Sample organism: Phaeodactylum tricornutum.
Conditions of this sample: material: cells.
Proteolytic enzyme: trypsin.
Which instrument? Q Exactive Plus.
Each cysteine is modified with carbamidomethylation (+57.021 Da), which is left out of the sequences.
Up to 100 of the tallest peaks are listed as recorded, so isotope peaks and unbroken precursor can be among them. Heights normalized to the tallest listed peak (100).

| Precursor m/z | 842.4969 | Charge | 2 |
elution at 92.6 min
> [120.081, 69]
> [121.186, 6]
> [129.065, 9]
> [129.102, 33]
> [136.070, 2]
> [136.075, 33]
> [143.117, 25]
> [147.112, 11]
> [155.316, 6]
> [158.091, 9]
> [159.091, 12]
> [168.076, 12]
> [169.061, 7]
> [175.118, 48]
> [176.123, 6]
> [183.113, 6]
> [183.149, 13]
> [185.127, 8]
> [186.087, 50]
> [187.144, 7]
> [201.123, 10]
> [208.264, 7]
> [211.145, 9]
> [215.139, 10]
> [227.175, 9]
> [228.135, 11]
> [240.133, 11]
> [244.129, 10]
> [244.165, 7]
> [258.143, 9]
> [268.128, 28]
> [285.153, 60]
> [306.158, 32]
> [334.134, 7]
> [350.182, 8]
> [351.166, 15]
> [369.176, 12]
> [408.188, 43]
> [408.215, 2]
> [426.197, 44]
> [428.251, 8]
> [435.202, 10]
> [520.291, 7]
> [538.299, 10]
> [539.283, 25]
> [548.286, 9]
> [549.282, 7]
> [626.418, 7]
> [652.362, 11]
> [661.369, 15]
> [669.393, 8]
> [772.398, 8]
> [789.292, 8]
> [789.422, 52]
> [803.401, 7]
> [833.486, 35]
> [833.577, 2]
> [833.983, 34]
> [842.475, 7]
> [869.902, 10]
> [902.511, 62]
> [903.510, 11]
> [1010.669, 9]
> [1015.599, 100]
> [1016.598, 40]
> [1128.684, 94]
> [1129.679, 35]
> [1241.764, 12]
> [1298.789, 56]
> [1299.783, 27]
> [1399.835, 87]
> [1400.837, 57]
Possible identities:
#1 QGVTGLILLQLLEMR (99%)
Modified residues: none | Molecular formula: C75H134N20O21S | Error: +2.3 ppm | Intensity explained: 72% | Protein: Small ribosomal subunit protein uS4c (rps4, A0T0H2) | Location: 79-93 | Measured neutral mass: 1682.979 Da | Residues whose order the peaks leave open: Q1-G2
What each peak is: 158.09 [a2], 168.08 [b2-H2O], 169.06 [b2-NH3], 175.12 [y1], 176.12 [y1 isotope], 183.11 [internal-VT-H2O], 186.09 [b2], 201.12 [internal-VT], 227.18 [internal-LI], 240.13 [internal-GVT-H2O], 258.14 [internal-GVT], 268.13 [b3-NH3], 285.15 [b3], 306.16 [y2], 369.18 [b4-NH3], 426.20 [b5-NH3], 435.20 [y3], 538.30 [b6-H2O], 539.28 [b6-NH3], 548.29 [y4], 652.36 [b7-NH3], 661.37 [y5], 669.39 [b7], 772.40 [y6-NH3], 789.42 [y6], 833.49 [prec-H2O^2+], 833.98 [prec-H2O^2+ isotope], 902.51 [y7], 903.51 [y7 isotope], 1015.60 [y8], 1016.60 [y8 isotope], 1128.68 [y9], 1129.68 [y9 isotope], 1241.76 [y10], 1298.79 [y11], 1299.78 [y11 isotope], 1399.84 [y12], 1400.84 [y12 isotope]